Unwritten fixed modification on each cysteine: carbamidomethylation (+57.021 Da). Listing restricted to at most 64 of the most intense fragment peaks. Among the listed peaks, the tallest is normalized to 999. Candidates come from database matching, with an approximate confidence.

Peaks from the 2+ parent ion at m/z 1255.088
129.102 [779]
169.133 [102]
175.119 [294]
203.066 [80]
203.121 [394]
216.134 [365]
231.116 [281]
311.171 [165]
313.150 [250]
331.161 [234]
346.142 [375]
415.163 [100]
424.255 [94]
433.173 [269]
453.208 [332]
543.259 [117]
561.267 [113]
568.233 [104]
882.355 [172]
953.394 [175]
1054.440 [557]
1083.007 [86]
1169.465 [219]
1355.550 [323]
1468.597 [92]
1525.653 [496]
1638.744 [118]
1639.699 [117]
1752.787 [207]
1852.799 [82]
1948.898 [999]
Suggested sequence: MVDSKPVNLGLWDTAGQEDYDR
P(correct): 0.99
Intensity explained: 84%
Species: Homo sapiens
What each peak is: 175.119 (y1); 203.066 (int DS); 203.121 (a2); 216.134 (int SK); 231.116 (b2); 311.171 (int PVN); 313.150 (int DSK-18); 331.161 (int DSK); 346.142 (b3); 415.163 (b4-18); 424.255 (int PVNL); 433.173 (b4); 453.208 (y3); 543.259 (b5-18); 561.267 (b5); 568.233 (y4); 882.355 (y7); 953.394 (y8); 1054.440 (y9); 1169.465 (y10); 1355.550 (y11); 1525.653 (y13); 1638.744 (y14); 1752.787 (y15); 1948.898 (y17)

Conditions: This one is from Homo sapiens. Spectra were acquired by HCD fragmentation.